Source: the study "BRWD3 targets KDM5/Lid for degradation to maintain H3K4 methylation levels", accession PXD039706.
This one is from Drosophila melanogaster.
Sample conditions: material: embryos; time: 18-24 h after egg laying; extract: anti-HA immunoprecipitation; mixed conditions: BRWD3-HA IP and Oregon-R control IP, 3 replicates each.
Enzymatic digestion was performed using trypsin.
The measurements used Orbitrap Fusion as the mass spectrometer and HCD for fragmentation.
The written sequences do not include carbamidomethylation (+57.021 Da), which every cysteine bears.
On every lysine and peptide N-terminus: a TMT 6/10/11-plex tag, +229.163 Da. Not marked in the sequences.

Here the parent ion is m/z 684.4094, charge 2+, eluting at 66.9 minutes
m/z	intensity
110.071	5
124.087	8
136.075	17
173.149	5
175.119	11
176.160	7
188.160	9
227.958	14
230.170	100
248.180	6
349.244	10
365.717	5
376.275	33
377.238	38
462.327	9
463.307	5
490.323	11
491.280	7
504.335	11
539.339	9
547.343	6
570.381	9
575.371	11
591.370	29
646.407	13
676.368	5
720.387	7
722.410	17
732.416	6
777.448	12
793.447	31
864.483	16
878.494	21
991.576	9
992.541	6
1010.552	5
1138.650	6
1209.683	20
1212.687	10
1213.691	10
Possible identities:
- FITMAAQK, very high
Mods: only the fixed ones; Formula: C57[13C]8H108N12[15N]2O15S; Calculated mass: 1366.8048 Da; Bonds covered: 7 of 7; Organism: Drosophila melanogaster
Fragment matches:
- 230.170: tag ion
- 349.244: a1
- 376.275: y1
- 377.238: b1
- 462.327: a2
- 490.323: b2
- 504.335: y2
- 575.371: y3
- 591.370: b3
- 646.407: y4
- 722.410: b4
- 777.448: y5
- 793.447: b5
- 864.483: b6
- 878.494: y6
- 991.576: y7
- 992.541: b7